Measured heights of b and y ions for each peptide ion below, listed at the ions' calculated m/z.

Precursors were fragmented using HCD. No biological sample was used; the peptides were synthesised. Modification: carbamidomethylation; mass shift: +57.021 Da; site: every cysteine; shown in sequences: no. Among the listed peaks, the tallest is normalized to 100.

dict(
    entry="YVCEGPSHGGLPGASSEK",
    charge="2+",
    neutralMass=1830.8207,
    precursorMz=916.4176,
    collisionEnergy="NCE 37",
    mz=[147.113,263.139,276.155,363.187,423.170,450.219,520.262,521.257,578.278,612.304,640.815,675.331,705.336,785.352,788.415,834.886,845.436,902.458,930.377,987.399,1039.517,1044.420,1126.549,1157.504,1223.601,1280.623,1311.579,1382.616,1409.666,1469.648,1569.696],
    relInt=[18,15,7,17,14,23,7,6,13,6,15,100,2,21,5,2,8,36,8,4,16,15,6,29,13,18,2,2,5,1,4],
    annotation=["y1","b2","y2","y3","b3","y4","y11++","y5","y6","y13++","y14++","y7","y15++","y16++","y8","y17++","y9","y10","b8","b9","y11","b10","y12","b11","y13","y14","b13","b14","y15","b15","y16"]
)

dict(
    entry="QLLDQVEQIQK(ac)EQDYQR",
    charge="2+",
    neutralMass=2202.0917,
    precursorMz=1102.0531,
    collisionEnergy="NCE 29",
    mz=[175.119,242.150,303.178,466.241,470.261,709.326,838.369,1008.474,1136.533,1249.617,1377.676,1506.718],
    relInt=[18,47,11,53,17,37,63,59,100,43,20,57],
    annotation=["y1","b2","y2","y3","b4","y5","y6","y7","y8","y9","y10","y11"]
)

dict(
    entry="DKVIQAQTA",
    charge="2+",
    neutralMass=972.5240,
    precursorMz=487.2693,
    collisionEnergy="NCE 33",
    mz=[191.103,244.129,292.674,319.161,328.192,343.198,390.198,392.222,442.745,456.282,518.257,584.340,655.377,783.436,884.484],
    relInt=[100,42,17,10,12,51,4,2,9,46,7,31,26,24,3],
    annotation=["y2","b2","b5++","y3","b6++","b3","y4","b7++","b8++","b4","y5","b5","b6","b7","b8"]
)

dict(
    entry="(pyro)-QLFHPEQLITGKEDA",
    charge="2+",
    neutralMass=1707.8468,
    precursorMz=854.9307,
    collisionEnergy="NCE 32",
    mz=[205.082,334.124,372.192,432.206,462.219,488.748,509.251,519.241,595.814,606.303,620.289,669.338,733.373,735.346,752.893,810.407,863.405,976.489,1089.573,1190.620,1200.611,1247.642],
    relInt=[4,5,3,2,23,3,100,29,7,3,39,6,14,20,32,31,45,70,59,16,52,14],
    annotation=["y2","y3","b3","b7++","y4","b8++","b4","y5","b10++","b5","y6","y12++","y7","b6","b13++","b14++","b7","b8","b9","b10","y11","b11"]
)

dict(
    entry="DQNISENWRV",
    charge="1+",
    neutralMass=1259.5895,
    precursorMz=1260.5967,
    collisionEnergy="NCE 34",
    mz=[244.093,274.187,358.136,460.267,471.220,558.252,574.310,687.294,703.352,790.384,801.337,903.468,987.417,1017.511,1143.518,1145.570],
    relInt=[26,6,33,12,16,7,34,3,4,6,4,5,7,4,12,100],
    annotation=["b2","y2","b3","y3","b4","b5","y4","b6","y5","y6","b7","y7","b8","y8","b9","y9"]
)

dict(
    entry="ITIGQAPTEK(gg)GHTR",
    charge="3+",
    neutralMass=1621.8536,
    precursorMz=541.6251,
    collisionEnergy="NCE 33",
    mz=[175.119,215.139,276.167,356.696,413.226,470.247,471.741,520.268,555.786,619.815,648.326,704.868,712.385,755.392,841.427,942.475,1039.528,1110.565,1295.645],
    relInt=[10,38,8,3,6,23,4,100,43,3,57,28,17,17,10,13,99,22,6],
    annotation=["y1","b2","y2","y5++","y3","y4","y7++","y8++","y9++","y10++","y11++","y12++","y5","y13++","y6","y7","y8","y9","y11"]
)

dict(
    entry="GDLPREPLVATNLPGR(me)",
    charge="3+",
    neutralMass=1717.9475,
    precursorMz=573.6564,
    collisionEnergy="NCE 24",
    mz=[172.108,173.056,189.135,228.650,246.156,285.672,286.140,336.195,343.209,371.714,383.193,421.248,439.740,456.293,489.274,524.793,539.294,570.336,575.317,632.338,668.336,671.383,688.880,717.415,742.421,765.389,773.957,841.489,878.473,977.541,1048.579,1149.626,1263.669],
    relInt=[2,1,3,2,2,2,5,17,100,11,6,7,26,36,55,38,1,68,22,10,6,60,23,27,61,3,2,13,67,46,20,3,3],
    annotation=["y3++","b2","y1","y4++","y2","y5++","b3","y6++","y3","y7++","b4","y8++","b8++","y4","b9++","b10++","b5","y5","b11++","b12++","b6","y6","b13++","y13++","y7","b7","y14++","y8","b8","b9","b10","b11","b12"]
)

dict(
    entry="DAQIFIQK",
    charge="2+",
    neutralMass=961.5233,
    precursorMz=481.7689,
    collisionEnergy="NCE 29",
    mz=[147.113,187.071,268.166,275.171,315.130,388.255,388.737,428.214,535.324,575.282,648.408,776.466],
    relInt=[27,64,6,47,58,38,4,14,94,6,100,38],
    annotation=["y1","b2","y4++","y2","b3","y3","y6++","b4","y4","b5","y5","y6"]
)

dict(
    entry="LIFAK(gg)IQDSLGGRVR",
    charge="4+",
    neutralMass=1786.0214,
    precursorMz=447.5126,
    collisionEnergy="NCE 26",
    mz=[175.119,227.175,272.669,372.727,374.244,430.241,448.257,471.936,494.270,520.958,550.812,558.653,671.881,687.419,707.400,780.934],
    relInt=[1,15,1,11,1,14,10,14,26,100,30,10,23,2,18,2],
    annotation=["y1","b2","y5++","y7++","b3","y8++","y11+++","y12+++","y9++","y13+++","y10++","y14+++","y11++","b5","y12++","y13++"]
)